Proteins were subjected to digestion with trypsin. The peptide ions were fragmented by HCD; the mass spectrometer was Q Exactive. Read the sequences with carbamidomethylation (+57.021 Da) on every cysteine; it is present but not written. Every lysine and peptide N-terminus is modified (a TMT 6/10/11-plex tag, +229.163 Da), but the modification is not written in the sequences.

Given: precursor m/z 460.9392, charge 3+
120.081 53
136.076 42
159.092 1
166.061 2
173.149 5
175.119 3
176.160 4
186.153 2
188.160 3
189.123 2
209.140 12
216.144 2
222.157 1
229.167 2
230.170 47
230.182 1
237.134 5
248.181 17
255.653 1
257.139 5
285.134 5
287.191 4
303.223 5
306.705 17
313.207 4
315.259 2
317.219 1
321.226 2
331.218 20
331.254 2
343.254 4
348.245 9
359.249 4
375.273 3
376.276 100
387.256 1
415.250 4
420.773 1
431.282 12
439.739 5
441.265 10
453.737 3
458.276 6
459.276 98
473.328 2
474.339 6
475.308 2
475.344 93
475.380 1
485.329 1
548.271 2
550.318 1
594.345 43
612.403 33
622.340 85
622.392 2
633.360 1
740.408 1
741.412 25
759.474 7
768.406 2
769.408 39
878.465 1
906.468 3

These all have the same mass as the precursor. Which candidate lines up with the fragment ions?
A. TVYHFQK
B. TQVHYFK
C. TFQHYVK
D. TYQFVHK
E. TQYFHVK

E fits best. Matches (b and y ions) = 2 for A, 3 for B, 5 for C, 7 for D and 11 for E.

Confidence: 99%
Assigned peaks: 120.08 immonium F; 136.08 immonium Y; 209.14 HV-CO internal; 230.17 intact tag; 237.13 HV internal; 257.14 FH-CO internal; 285.13 FH internal; 303.22 a(1); 306.71 y(3)++; 331.22 b(1); 359.25 y(1)-NH3; 376.28 y(1); 431.28 a(2); 441.27 b(2)-H2O; 453.74 b(5)++; 459.28 b(2); 475.34 y(2); 594.35 a(3); 612.40 y(3); 622.34 b(3); 741.41 a(4); 759.47 y(4); 769.41 b(4); 906.47 b(5)